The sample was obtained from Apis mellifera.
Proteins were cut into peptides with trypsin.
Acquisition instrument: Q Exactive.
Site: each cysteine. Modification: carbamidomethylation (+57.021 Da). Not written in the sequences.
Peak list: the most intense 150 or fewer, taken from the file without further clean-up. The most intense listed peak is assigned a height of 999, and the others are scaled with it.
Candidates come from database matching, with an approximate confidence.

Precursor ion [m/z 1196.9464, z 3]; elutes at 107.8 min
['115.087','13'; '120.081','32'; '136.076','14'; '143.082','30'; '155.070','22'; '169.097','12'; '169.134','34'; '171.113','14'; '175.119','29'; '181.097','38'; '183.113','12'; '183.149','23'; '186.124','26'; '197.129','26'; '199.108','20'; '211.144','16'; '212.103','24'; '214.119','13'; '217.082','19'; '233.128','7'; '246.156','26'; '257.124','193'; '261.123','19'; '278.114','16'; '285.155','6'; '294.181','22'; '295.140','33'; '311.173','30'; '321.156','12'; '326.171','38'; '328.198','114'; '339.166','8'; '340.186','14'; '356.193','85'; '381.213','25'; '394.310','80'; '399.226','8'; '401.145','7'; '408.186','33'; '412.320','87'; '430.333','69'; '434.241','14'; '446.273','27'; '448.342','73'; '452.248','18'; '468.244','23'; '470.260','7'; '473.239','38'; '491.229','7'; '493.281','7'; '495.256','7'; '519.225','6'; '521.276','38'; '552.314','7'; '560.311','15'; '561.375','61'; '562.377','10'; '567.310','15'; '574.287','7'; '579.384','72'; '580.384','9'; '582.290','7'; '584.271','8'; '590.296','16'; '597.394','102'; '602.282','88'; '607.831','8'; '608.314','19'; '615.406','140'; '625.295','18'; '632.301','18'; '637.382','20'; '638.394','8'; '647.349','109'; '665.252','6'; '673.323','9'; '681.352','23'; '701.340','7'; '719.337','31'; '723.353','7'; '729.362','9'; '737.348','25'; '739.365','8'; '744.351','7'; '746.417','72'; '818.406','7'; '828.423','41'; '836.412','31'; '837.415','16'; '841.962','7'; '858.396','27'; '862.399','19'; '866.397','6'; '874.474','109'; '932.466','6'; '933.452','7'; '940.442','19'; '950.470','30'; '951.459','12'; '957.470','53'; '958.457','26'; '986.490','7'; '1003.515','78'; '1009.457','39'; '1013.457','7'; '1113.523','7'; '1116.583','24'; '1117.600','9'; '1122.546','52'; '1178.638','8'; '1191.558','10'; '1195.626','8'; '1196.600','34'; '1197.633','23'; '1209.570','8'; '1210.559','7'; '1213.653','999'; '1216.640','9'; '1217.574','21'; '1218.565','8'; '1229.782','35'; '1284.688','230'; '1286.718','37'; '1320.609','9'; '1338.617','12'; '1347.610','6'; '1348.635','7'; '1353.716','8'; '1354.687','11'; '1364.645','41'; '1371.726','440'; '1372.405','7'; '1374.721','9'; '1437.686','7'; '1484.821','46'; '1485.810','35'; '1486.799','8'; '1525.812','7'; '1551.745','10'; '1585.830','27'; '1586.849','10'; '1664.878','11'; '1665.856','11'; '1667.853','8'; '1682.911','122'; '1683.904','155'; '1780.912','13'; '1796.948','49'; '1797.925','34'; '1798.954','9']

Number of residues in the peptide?
33 residues in total.

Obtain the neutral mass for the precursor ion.
The expression (m/z − 1.00728) × 3 evaluates to 3587.817 Da.

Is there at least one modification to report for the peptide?
No modifications to list.

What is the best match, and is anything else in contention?
AANVPVEFEPYFLSEVNPTLSAPLEQVSNSIAR
How sure: 0.99
Other candidates: none found

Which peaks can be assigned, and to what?
ion	m/z
a2	115.087
F immonium	120.081
Y immonium	136.076
b2	143.082
int(AP)	169.097
int(VP-CO)	169.134
int(PT-CO)	171.113
y1	175.119
int(PT-H2O)	181.097
int(PL-CO)	183.149
int(NV-CO)	186.124
int(VP)	197.129
int(PT)	199.108
int(PL)	211.144
int(NP)	212.103
int(NV)	214.119
int(SE)	217.082
int(PY-CO)	233.128
y2	246.156
b3	257.124
int(PY)	261.123
int(ANV)	285.155
int(NVP)	311.173
int(PVE)	326.171
a4	328.198
b4-NH3	339.166
int(PLE)	340.186
b4	356.193
int(PTLS)	399.226
y4	446.273
int(PLEQ)	468.244
int(LEQV)	470.260
int(PVEF)	473.239
int(PYFL)	521.276
b6	552.314
y5	560.311
int(PLEQV)	567.310
int(PVEFE)	602.282
y6	647.349
b7	681.352
int(PYFLSE)	737.348
y7	746.417
b8	828.423
y16++	841.962
y8	874.474
b9-NH3	940.442
b9	957.470
y9-NH3	986.490
y9	1003.515
y10	1116.583
y11	1213.653
b11	1217.574
y12	1284.688
b12-NH3	1347.610
y13-H2O	1353.716
y13-NH3	1354.687
b12	1364.645
y13	1371.726
y14	1484.821
y15	1585.830
y16-H2O	1664.878
y16-NH3	1665.856
y16	1682.911
y16 isotope	1683.904
y17	1796.948